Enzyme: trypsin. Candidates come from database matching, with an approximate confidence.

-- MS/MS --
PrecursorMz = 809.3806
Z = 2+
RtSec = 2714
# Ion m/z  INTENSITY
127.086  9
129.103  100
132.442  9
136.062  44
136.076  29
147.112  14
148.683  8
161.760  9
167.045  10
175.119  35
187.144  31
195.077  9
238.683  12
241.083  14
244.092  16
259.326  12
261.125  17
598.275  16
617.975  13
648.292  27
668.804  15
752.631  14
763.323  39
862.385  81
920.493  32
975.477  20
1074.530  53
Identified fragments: 175.119 -> y1+ +R, 648.292 -> y5+, 763.323 -> y6+ +D, 862.385 -> y7+ +V, 975.477 -> y8+ +L, 1074.530 -> y9+ +V, 241.083 -> b2-H2O+
Hits:
* EEDGIVLVDQNAC(cam)R, 90%
Monoisotopic mass: 1616.7464 Da
Error: +0.1 ppm
Intensity explained: 39%
Order not shown by the fragments: E1-I5, Q10-C13